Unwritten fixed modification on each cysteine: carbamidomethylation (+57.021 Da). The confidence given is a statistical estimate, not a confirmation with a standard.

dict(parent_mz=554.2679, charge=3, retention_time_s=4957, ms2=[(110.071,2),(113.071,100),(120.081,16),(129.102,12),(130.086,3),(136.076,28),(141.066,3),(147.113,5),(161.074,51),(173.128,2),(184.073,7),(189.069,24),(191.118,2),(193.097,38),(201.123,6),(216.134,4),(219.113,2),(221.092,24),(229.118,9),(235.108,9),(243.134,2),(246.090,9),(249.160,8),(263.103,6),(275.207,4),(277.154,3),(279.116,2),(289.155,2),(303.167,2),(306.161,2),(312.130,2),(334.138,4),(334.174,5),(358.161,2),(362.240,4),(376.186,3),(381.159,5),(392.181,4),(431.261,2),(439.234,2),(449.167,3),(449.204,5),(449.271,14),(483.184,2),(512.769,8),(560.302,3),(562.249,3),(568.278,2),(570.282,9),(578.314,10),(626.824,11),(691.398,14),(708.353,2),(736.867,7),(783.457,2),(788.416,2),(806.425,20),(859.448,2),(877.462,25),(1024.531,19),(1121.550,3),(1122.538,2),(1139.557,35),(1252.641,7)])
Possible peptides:
- GMGYIDFADLESSKK, very high
Precursor mass error: +0.3 ppm
Bonds covered: 13 of 14
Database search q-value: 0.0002
Source protein: Nuclear localization sequence binding protein (A0A0F7SUG4)
Position in protein: 263-277
Species: Phaffia rhodozyma
Measured neutral mass: 1659.782 Da
Peak annotations: {"a2": 161.074, "int. GY-CO": 193.097, "y10": 1139.557, "immonium Y": 136.076, "y8": 877.462, "b2": 189.069, "int. GY": 221.092, "y7": 806.425, "y9": 1024.531, "immonium F": 120.081, "y6": 691.398, "y4": 449.271, "y1-H2O": 129.102, "y11(2+)": 626.824, "y5": 578.314, "y10(2+)": 570.282, "b3": 246.090, "int. DF-CO": 235.108, "int. ID": 229.118, "y9(2+)": 512.769, "int. YI-CO": 249.160, "y11": 1252.641, "y13(2+)": 736.867, "int. ID-CO": 201.123, "int. DF": 263.103, "int. GYID": 449.204, "y1": 147.113, "int. GYI": 334.174, "y2": 275.207, "int. DFA": 334.138, "int. YID": 392.181, "y4-H2O(2+)": 216.134, "y3": 362.240, "int. DFAD": 449.167, "int. YI": 277.154, "y5-H2O": 560.302, "int. IDF": 376.186, "y10-H2O": 1121.550, "y1-NH3": 130.086, "y8-H2O": 859.448, "int. FA-CO": 191.118, "int. LE": 243.134, "y10-NH3": 1122.538, "y12(2+)": 708.353, "y8(2+)": 439.234, "int. FA": 219.113, "int. SSK": 303.167, "y7-H2O": 788.416, "y4-H2O": 431.261, "int. DLE": 358.161}

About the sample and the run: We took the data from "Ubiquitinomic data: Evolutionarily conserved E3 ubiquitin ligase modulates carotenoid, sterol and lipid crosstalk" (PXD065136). Material from Phaffia rhodozyma was analysed. Experimental condition: strain: CBS 6938; material: cells; time: 12 h culture; extract: K-ε-GG ubiquitin remnant peptide enrichment. enzyme=trypsin. Instrument: Q Exactive HF-X (fragmentation by HCD).